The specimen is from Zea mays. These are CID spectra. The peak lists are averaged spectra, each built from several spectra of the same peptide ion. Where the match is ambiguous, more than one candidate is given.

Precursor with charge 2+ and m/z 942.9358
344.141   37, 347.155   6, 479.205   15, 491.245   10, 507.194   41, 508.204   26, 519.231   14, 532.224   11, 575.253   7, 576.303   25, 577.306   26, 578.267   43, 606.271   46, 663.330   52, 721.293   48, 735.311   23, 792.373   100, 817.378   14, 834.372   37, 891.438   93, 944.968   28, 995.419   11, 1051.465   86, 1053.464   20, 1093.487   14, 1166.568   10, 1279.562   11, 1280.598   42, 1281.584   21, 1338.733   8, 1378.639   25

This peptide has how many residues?
17 residues long.

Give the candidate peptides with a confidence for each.
VEDYVDLC[Carbamidomethyl]VESGSSAVR (0.99)

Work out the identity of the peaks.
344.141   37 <b3>, 347.155   6 <n/a>, 479.205   15 <a4>, 491.245   10 <internal YVDL>, 507.194   41 <b4>, 508.204   26 <b4+i>, 519.231   14 <n/a>, 532.224   11 <n/a>, 575.253   7 <n/a>, 576.303   25 <y6>, 577.306   26 <n/a>, 578.267   43 <a5>, 606.271   46 <b5>, 663.330   52 <y7>, 721.293   48 <b6>, 735.311   23 <n/a>, 792.373   100 <y8>, 817.378   14 <n/a>, 834.372   37 <b7>, 891.438   93 <y9>, 944.968   28 <n/a>, 995.419   11 <n/a>, 1051.465   86 <y10>, 1053.464   20 <n/a>, 1093.487   14 <n/a>, 1166.568   10 <n/a>, 1279.562   11 <y12>, 1280.598   42 <n/a>, 1281.584   21 <n/a>, 1338.733   8 <n/a>, 1378.639   25 <y13>